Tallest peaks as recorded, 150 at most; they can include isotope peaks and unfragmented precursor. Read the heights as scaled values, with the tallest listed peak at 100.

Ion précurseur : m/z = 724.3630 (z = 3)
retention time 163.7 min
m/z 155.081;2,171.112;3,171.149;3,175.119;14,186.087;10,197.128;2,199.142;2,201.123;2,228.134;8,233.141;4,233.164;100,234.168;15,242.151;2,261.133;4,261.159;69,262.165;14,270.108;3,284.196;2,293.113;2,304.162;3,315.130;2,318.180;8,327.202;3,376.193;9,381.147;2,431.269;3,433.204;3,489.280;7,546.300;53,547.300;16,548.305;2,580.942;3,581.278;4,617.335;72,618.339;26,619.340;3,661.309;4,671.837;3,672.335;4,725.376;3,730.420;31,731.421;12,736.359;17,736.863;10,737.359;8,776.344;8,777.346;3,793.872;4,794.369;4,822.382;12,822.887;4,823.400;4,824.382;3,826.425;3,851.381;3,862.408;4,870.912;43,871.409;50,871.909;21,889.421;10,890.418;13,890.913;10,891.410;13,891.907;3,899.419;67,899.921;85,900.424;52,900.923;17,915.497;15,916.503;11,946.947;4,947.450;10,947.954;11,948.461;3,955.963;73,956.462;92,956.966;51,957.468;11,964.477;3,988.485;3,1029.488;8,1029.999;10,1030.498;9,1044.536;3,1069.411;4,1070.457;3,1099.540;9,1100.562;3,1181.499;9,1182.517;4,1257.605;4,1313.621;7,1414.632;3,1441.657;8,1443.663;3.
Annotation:
175.119: y1 +R
376.193: y3 +NS
489.280: y4 +I
546.300: y5 +G
617.335: y6 +A
730.420: y7 +L
915.497: y9 +GQ
1044.536: y10 +E
736.359: y13(2+) +E(+21.98)IY
793.872: y14(2+) +D
822.382: y15(2+) +G
870.912: y16(2+) +P
899.419: y17(2+) +G
955.963: y18(2+) +L
1029.488: y19(2+) +F
261.159: b2 +LF
431.269: b4 +LG
851.381: b8
964.477: b9 +I
1441.657: b13
890.418: y17-H2O(2+)
946.947: y18-H2O(2+)
947.450: y18-NH3(2+)
233.164: a2
155.081: internal-GP
171.112: internal-LG
186.087: internal-GQ
228.134: internal-IN
242.151: internal-QL
270.108: internal-PGD
293.113: internal-YE
315.130: internal-EGQ
318.180: internal-FLG
234.168: a2 M+1
262.165: b2 M+1
547.300: y5 M+1
548.305: y5 M+2
618.339: y6 M+1
619.340: y6 M+2
731.421: y7 M+1
736.863: y13(2+) M+1
737.359: y13(2+) M+2
794.369: y14(2+) M+1
822.887: y15(2+) M+1
871.409: y16(2+) M+1
871.909: y16(2+) M+2
890.913: y17-H2O(2+) M+1
891.410: y17-H2O(2+) M+2
891.907: y17-H2O(2+) M+3
899.921: y17(2+) M+1
900.424: y17(2+) M+2
900.923: y17(2+) M+3
916.503: y9 M+1
947.954: y18-NH3(2+) M+1
948.461: y18-NH3(2+) M+2
956.462: y18(2+) M+1
956.966: y18(2+) M+2
957.468: y18(2+) M+3
Shortlist:
1. LFLGPGDEIYEGQLAGINSR and a sodium ion in place of a proton (+21.982 Da), position not fixed by the fragments | 90%
Observed mass: 2170.067 Da

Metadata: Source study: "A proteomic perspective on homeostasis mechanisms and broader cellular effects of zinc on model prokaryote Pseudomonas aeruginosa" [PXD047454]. Sampled organism(s): Pseudomonas aeruginosa PAO1. Experimental condition: material: cells; medium: M9 minimal medium; time: 16 h (mid-log phase). Protease used: trypsin. The spectra were recorded on Q Exactive.